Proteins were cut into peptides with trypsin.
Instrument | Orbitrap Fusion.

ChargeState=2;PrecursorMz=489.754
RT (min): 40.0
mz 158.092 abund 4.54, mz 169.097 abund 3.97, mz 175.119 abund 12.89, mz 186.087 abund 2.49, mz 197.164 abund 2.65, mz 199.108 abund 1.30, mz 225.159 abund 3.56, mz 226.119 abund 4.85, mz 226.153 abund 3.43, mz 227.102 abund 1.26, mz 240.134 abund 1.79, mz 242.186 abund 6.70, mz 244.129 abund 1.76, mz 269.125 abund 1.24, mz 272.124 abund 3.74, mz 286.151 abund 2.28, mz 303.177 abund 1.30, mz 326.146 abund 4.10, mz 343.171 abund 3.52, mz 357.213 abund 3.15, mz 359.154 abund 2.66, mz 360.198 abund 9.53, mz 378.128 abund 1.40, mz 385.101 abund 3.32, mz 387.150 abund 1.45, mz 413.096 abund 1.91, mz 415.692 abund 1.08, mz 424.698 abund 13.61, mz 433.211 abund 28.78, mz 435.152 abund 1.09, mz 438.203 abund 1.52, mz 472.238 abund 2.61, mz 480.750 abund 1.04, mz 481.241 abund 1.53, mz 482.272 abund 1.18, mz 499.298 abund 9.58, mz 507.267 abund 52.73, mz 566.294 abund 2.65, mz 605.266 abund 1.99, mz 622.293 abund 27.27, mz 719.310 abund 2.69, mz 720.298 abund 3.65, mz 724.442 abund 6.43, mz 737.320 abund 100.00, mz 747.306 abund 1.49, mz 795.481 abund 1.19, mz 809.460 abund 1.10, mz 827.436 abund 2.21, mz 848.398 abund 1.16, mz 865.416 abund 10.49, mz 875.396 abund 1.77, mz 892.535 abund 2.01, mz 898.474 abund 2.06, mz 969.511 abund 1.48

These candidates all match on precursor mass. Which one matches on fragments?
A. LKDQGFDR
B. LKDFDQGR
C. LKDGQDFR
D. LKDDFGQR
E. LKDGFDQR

Candidate D: LKDDFGQR.

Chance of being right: 99%
Labelled peaks: y1 at 175.12, y2 at 303.18, y3 at 360.20, y4 at 507.27, y5 at 622.29, y6 at 737.32, y7 at 865.42, y7²⁺ at 433.21, b2 at 242.19, b3 at 357.21, b4 at 472.24, y1-NH3 at 158.09, y2-NH3 at 286.15, y3-NH3 at 343.17, y5-NH3 at 605.27, y6-H2O at 719.31, y6-NH3 at 720.30, y7-NH3²⁺ at 424.70, b2-NH3 at 225.16, precursor-H2O²⁺ at 480.75, precursor-NH3²⁺ at 481.24, internal GQ at 186.09, internal KD at 244.13, internal KDD at 359.15, internal DDF at 378.13, internal DDFG at 435.15